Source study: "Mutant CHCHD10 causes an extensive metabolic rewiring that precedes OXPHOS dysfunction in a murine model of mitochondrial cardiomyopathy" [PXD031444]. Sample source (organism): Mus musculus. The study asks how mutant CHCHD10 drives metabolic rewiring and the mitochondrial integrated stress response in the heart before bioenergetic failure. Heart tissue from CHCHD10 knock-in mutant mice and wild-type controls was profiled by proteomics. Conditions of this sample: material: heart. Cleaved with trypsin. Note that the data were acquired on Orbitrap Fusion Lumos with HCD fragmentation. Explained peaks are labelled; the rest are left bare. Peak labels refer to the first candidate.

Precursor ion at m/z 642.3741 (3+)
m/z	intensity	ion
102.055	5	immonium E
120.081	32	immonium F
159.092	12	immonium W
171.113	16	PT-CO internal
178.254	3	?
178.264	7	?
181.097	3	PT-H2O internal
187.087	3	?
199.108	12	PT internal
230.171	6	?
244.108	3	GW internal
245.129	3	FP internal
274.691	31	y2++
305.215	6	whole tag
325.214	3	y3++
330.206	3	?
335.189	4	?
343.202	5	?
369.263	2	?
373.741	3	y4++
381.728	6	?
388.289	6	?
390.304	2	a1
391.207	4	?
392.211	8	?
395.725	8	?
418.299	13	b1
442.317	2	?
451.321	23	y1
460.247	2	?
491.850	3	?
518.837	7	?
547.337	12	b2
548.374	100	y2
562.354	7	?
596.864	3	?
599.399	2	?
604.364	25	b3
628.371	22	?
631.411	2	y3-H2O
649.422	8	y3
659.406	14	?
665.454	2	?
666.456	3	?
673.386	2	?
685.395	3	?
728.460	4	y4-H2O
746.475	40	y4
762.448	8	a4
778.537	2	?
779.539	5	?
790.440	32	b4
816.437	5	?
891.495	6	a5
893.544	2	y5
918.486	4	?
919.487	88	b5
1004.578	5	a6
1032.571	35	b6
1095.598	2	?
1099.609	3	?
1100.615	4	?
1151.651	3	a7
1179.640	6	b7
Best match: (+304.21)-LEGWELFPTPK(+304.21) - near certain, 99%
Monoisotopic mass: 1924.0955 Da | Mass error: +2.6 ppm | Share of listed intensity explained: 77% | Bond coverage: 10 of 10